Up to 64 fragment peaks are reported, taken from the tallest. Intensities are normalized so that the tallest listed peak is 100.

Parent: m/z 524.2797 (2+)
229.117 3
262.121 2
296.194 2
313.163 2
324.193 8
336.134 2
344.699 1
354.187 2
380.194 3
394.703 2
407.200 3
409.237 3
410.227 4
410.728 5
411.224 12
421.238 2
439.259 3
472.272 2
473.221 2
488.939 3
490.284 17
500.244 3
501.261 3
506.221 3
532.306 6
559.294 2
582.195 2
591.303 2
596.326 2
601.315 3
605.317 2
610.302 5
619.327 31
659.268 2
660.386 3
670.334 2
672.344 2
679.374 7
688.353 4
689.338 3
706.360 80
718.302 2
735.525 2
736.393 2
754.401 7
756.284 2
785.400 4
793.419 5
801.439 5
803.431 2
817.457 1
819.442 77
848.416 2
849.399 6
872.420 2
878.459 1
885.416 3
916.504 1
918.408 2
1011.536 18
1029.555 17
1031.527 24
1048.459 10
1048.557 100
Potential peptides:
#1 EVLSEK[hydroxyisobutyryl]EK - 0.85
#2 EVLSEKEK[hydroxyisobutyryl] - 0.05
Positional isomers that this scan does not fully resolve.
Protein: Regulation of nuclear pre-mRNA domain-containing protein 1B (Rprd1b, Q9CSU0)
Position in protein: 267-274
Protein's organism: Mus musculus
Neutral mass: 1046.545 Da
Residues the ladder does not order: E1-V2, K6-K8
Assigned peaks (best match): {"y3": 490.284, "y4": 619.327, "y5": 706.360, "y6": 819.442, "y6++": 410.227, "b2": 229.117, "y3-H2O": 472.272, "y4-H2O": 601.315, "y5-H2O": 688.353, "y5-NH3": 689.338, "y6-H2O": 801.439, "b3-H2O": 324.193, "b4-H2O": 411.224, "b6-H2O": 754.401, "int(EK[hydroxyisobutyryl]E)": 473.221}

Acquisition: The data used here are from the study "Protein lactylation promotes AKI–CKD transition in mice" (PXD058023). Material from Mus musculus was analysed. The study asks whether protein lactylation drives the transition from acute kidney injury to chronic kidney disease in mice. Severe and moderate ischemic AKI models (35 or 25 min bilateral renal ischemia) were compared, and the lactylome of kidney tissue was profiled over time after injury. Recorded for this sample: material: kidney. Digest: trypsin. Which instrument? timsTOF Pro. Charge deconvolution was applied to those fragments whose charge was readable.